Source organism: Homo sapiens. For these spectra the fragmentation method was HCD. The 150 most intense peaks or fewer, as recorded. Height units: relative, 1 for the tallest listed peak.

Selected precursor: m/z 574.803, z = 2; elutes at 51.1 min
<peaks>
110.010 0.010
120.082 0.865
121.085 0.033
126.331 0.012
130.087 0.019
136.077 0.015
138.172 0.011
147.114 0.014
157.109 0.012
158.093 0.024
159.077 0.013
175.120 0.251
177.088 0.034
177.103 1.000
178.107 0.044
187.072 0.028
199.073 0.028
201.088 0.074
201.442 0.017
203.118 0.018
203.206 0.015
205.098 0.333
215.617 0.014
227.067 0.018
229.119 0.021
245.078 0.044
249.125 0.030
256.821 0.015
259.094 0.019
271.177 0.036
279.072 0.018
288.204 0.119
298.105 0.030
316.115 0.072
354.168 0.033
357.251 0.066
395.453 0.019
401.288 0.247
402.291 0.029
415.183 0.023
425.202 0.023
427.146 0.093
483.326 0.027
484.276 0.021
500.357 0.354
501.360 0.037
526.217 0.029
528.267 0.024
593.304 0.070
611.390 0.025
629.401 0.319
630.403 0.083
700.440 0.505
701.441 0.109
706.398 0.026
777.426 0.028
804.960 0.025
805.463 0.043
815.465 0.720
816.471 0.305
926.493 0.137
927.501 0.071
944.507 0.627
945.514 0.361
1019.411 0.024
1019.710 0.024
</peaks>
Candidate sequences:
1. GFEDAEVLLR (secure, 99%)
PTMs: none | Chemical formula: C51H81N13O17 | Explained intensity: 89% | Protein's organism: Homo sapiens | Measured neutral mass: 1147.591 Da
Fragment matches: imm. F at 120.08, imm. F+i at 121.09, y1-H2O at 157.11, y1-NH3 at 158.09, internal DA-CO at 159.08, y1 at 175.12, a2 at 177.10, a2+i at 178.11, internal DA at 187.07, internal AE at 201.09, b2 at 205.10, internal ED-H2O at 227.07, internal EV at 229.12, internal ED at 245.08, y2-NH3 at 271.18, y2 at 288.20, internal EDA-H2O at 298.11, internal EDA at 316.12, y3 at 401.29, y3+i at 402.29, internal DAEV at 415.18, y4-NH3 at 483.33, y4 at 500.36, y4+i at 501.36, y5-H2O at 611.39, y5 at 629.40, y5+i at 630.40, y6 at 700.44, y6+i at 701.44, y7 at 815.47, y7+i at 816.47, y8-H2O at 926.49, y8-H2O+i at 927.50, y8 at 944.51, y8+i at 945.51